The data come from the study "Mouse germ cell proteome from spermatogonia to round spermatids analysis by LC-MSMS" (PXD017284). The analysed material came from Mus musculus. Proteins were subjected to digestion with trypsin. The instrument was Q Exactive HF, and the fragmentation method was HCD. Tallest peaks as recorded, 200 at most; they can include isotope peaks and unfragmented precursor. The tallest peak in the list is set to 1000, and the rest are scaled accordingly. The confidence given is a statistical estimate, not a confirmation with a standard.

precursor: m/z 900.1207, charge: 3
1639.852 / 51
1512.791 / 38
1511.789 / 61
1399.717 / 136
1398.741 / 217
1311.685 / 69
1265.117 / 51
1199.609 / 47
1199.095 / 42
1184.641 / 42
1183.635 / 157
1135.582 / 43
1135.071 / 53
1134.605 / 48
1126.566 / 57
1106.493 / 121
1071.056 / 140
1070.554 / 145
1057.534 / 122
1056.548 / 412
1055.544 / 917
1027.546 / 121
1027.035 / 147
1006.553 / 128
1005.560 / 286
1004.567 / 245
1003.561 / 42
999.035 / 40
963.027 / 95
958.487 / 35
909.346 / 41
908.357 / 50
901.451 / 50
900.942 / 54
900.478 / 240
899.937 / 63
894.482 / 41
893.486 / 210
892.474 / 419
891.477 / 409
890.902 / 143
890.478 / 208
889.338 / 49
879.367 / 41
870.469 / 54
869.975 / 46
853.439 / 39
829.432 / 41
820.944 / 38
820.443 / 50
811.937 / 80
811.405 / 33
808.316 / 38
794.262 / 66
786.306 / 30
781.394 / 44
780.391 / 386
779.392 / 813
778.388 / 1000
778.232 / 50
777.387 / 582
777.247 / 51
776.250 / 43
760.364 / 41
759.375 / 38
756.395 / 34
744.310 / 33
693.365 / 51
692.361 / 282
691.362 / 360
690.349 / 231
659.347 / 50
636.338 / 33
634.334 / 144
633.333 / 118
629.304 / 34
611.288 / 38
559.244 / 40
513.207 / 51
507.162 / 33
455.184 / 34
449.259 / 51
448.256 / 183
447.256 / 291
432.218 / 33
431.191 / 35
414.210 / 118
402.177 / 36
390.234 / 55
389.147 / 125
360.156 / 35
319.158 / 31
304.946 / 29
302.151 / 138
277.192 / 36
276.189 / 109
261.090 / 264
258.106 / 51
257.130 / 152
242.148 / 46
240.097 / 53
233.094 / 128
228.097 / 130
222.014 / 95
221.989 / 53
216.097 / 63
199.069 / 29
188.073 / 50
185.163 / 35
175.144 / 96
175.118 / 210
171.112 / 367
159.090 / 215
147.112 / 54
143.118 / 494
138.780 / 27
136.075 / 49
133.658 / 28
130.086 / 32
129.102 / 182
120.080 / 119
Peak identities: 175.118 is y1 +R, 432.218 is y3 +QE, 659.347 is y5 +NL, 829.432 is y7 +GI, 958.487 is y8 +E, 1055.544 is y9 +P, 1183.635 is y10 +K, 1311.685 is y11 +Q, 1398.741 is y12 +S, 1511.789 is y13 +L, 756.395 is y13++, 1639.852 is y14 +Q, 820.443 is y14++, 869.975 is y15++ +V, 963.027 is y16++ +W, 1027.035 is y18++ +GA, 1070.554 is y19++ +S, 1134.605 is y20++ +Q, 1199.095 is y21++ +E, 171.112 is b2 +AV, 302.151 is b3 +M, 431.191 is b4 +E, 559.244 is b5 +Q, 414.210 is y3-H2O, 691.362 is y12-NH3++, 811.937 is y14-NH3++, 143.118 is a2, 216.097 is int SGA, 360.156 is int VME, 389.147 is int MEQ, 402.177 is int SGAW, 159.090 is Imm-W, 820.944 is y14++ iso1, 870.469 is y15++ iso1, 1027.546 is y18++ iso1, 1056.548 is y9 iso1, 1071.056 is y19++ iso1, 1184.641 is y10 iso1, 1512.791 is y13 iso1
Top hit: AVMEQSGAWVQLSQKPEGINLQER
Assignment confidence: 0.99
Could also be: none close
Elemental formula: C116H188N34O38S; Monoisotopic mass: 2697.3544 Da; Explained intensity: 35%; Cleavages seen: 18 of 23; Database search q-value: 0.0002; From protein: RNA-binding protein Nova-2 (Nova2, A0A1W2P872); Position in protein: 155-178; Species: Mus musculus; Order not fixed by the main ion series: A1-V2, G7-A8, G18-I19, N20-L21, Q22-E23